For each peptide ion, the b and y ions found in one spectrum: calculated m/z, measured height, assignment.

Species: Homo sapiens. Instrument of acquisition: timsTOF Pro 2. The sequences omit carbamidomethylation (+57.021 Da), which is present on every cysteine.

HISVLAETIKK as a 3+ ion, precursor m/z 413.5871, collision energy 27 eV
251.150 0.53 b2
275.208 0.52 y2
338.182 1.00 b3
388.292 0.32 y3
437.251 0.98 b4
489.340 0.57 y4
550.335 0.61 b5
551.348 0.44 y10^2
618.382 0.51 y5
689.419 0.68 y6
750.414 0.20 b7
802.503 0.26 y7

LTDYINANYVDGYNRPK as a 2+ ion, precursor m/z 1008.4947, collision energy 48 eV
493.229 0.73 b4
514.310 0.99 y4
720.356 0.65 b6
734.394 1.00 y6
791.393 0.65 b7
905.436 0.93 b8
1410.676 0.67 y12

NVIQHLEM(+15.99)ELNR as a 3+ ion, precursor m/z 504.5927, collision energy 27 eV
289.162 0.44 y2
402.246 0.44 y3
529.258 0.31 y8^2
531.289 0.13 y4
592.320 0.26 b5
593.288 1.00 y9^2
649.830 0.84 y10^2
669.330 0.10 b11^2
678.324 0.09 y5
699.364 0.32 y11^2
807.367 0.24 y6
834.447 0.21 b7
920.451 0.13 y7
981.482 0.16 b8
1057.510 0.40 y8

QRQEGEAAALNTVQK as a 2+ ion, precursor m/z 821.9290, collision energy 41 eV
374.240 0.84 y3
542.268 0.96 b4
728.332 0.58 b6
773.452 0.36 y7
941.444 1.00 b9
1054.528 0.62 b10
1230.632 0.13 y12
1269.618 0.99 b12
1496.745 0.71 b14

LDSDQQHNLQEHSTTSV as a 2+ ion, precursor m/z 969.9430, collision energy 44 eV
306.166 0.73 y3
559.236 0.79 b5
631.305 1.00 y6
687.294 0.76 b6
824.353 0.71 b7
888.406 0.46 y8
1051.480 0.61 b9
1115.533 0.82 y10
1308.582 0.59 b11

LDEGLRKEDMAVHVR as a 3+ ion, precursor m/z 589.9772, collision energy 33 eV
411.246 0.30 y3
510.315 0.44 y4
528.770 0.41 b9^2
542.782 0.46 y9^2
581.352 0.48 y5
705.885 1.00 y12^2
712.392 0.31 y6
770.407 0.49 y13^2
812.462 0.39 b7
827.419 0.30 y7
827.920 0.68 y14^2
1056.532 0.34 b9

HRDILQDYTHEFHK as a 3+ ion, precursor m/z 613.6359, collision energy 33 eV
294.167 0.29 b2
382.214 0.24 b6^2
399.698 0.32 y6^2
409.194 0.30 b3
431.240 0.15 y3
439.728 1.00 b7^2
481.230 0.27 y7^2
521.259 0.18 b8^2
522.278 0.44 b4
560.283 0.40 y4
571.783 0.27 b9^2
602.773 0.33 y9^2
635.362 0.31 b5
640.313 0.35 b10^2
697.342 0.22 y5
704.834 0.32 b11^2
763.421 0.32 b6
778.368 0.34 b12^2
798.389 0.27 y6
846.898 0.43 b13^2
851.421 0.19 y13^2
878.448 0.26 b7
961.453 0.17 y7
1041.511 0.24 b8
1076.480 0.17 y8
1142.559 0.25 b9
1555.729 0.18 b12

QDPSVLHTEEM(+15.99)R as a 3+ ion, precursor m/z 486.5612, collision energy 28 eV
322.154 0.17 y2
409.677 0.48 y6^2
451.197 0.39 y3
466.219 0.40 y7^2
515.753 0.27 y8^2
559.269 0.43 y9^2
580.240 0.30 y4
607.795 1.00 y10^2
665.309 0.33 y11^2
681.287 0.50 y5
818.346 0.19 y6
931.430 0.19 y7
1030.499 0.21 y8

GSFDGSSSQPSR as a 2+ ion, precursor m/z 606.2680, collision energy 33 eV
359.204 1.00 y3
551.210 0.54 b6
574.294 0.80 y5
661.326 0.99 y6
748.358 0.52 y7
805.380 0.27 y8
920.407 0.69 y9

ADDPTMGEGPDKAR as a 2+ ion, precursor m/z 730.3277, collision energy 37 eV
374.251 0.38 y3
631.239 0.90 b6
643.352 1.00 y6
817.303 0.99 b8
829.416 0.72 y8
960.457 0.81 y9
1061.504 0.91 y10
1273.584 0.38 y12
1285.536 0.84 b13

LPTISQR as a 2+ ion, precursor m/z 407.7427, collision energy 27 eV
312.192 0.38 b3
390.210 0.60 y3
503.294 0.52 y4
604.341 1.00 y5
701.394 0.93 y6

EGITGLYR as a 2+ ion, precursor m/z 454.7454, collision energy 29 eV
338.182 0.53 y2
401.203 0.43 b4
451.266 0.70 y3
508.288 0.75 y4
609.336 0.95 y5
722.420 0.43 y6
779.441 1.00 y7